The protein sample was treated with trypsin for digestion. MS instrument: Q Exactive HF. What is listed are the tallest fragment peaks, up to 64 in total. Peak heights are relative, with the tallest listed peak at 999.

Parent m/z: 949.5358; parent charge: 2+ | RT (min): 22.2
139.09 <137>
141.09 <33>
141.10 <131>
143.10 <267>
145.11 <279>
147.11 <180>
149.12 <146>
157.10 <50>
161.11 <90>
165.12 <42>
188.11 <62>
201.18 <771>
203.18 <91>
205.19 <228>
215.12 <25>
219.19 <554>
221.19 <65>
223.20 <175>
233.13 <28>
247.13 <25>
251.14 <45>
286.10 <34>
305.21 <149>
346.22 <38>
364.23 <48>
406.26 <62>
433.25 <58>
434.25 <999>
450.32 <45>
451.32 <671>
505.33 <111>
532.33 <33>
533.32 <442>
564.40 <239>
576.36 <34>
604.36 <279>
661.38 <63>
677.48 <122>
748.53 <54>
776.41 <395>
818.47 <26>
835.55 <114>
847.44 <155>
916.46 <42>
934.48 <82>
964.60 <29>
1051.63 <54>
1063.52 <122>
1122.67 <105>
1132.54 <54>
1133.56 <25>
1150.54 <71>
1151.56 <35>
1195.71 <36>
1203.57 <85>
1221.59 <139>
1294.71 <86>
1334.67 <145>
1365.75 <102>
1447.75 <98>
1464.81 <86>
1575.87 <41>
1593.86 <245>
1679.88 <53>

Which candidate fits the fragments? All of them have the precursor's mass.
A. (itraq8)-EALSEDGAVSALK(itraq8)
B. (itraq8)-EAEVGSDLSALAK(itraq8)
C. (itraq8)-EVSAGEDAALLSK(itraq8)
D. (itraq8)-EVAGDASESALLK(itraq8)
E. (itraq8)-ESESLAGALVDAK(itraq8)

It is D, (itraq8)-EVAGDASESALLK(itraq8). The number of matched b and y ions is 6 for A, 4 for B, 8 for C, 23 for D and 4 for E.

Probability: 99%
Peak identities:
  451.32 y1
  564.40 y2
  677.48 y3
  748.53 y4
  835.55 y5
  964.60 y6
  1051.63 y7
  1122.67 y8
  1294.71 y10
  1365.75 y11
  1464.81 y12
  434.25 b1
  533.32 b2
  604.36 b3
  661.38 b4
  776.41 b5
  847.44 b6
  934.48 b7
  1063.52 b8
  1150.54 b9
  1221.59 b10
  1334.67 b11
  1447.75 b12
  916.46 b7-H2O
  1132.54 b9-H2O
  1203.57 b10-H2O
  406.26 a1
  505.33 a2
  576.36 a3
  305.21 tag ion